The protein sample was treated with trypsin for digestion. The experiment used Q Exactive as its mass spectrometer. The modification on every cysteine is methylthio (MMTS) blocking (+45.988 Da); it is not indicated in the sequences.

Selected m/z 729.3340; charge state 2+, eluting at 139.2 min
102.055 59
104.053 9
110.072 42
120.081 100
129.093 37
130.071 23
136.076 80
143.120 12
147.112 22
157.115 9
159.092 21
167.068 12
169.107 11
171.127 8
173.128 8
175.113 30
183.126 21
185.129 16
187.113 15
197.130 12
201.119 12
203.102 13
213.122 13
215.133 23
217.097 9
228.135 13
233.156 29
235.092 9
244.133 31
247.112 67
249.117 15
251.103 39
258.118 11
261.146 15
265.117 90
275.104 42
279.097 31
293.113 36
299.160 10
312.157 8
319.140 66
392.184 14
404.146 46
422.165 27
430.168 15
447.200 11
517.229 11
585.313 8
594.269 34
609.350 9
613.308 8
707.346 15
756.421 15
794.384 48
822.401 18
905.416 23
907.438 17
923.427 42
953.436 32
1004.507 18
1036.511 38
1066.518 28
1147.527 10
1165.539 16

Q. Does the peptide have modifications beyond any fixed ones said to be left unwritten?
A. No, none.

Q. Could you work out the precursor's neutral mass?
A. A neutral mass of 1456.653 Da follows from (m/z − 1.00728) × 2.

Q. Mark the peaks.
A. y2 +HY (319.140), y3 +Q (447.200), y4 +F (594.269), y5 +L (707.346), y6 +S (794.384), y7 +E (923.427), y8 +L (1036.511), b2 +EY (293.113), y3-NH3 (430.168), y7-H2O (905.416), b2-H2O (275.104), b3-H2O (404.146), b4-H2O (517.229), a1 (102.055), a2 (265.117), H immonium (110.072), F immonium (120.081), Y immonium (136.076)

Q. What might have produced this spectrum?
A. EYELESLFQHY [high, 99%]

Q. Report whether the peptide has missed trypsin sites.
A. No missed cleavages.

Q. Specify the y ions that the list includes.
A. y2, y3, y4, y5, y6, y7 and y8.

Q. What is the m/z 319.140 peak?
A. At m/z 319.140: y2, corresponding to the last 2 residues (HY), charge 1+.

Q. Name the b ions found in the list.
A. b2.